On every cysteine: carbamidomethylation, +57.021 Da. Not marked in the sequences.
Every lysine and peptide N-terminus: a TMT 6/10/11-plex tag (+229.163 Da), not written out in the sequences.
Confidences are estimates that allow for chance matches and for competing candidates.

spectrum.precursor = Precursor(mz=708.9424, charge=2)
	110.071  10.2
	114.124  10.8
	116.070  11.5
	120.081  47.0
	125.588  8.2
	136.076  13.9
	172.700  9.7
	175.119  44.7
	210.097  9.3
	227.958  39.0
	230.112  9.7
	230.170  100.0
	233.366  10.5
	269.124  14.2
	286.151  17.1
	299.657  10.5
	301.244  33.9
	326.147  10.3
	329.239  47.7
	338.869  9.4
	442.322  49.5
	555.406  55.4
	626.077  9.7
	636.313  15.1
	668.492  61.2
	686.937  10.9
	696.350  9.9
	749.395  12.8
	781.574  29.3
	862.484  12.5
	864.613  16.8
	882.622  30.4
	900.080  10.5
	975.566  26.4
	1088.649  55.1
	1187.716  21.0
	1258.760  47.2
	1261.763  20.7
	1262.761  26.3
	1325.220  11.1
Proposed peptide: VLLLLTMTQR (0.99)
Precursor error: -2.4 ppm
Backbone bonds with an ion: 7 of 9
Taxon: Drosophila melanogaster
Observed mass: 1415.870 Da
Interpreted peaks: 175.119 [y1] | 636.313 [y5] | 749.395 [y6] | 862.484 [y7] | 975.566 [y8] | 1088.649 [y9] | 329.239 [b1] | 442.322 [b2] | 555.406 [b3] | 668.492 [b4] | 781.574 [b5] | 882.622 [b6] | 286.151 [y2-NH3] | 864.613 [b6-H2O] | 301.244 [a1] | 230.112 [internal-TQ] | 230.170 [tag ion]

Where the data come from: The sample derives from Drosophila melanogaster. The protein sample was treated with trypsin for digestion. Fragmentation: HCD; instrument: Orbitrap Fusion.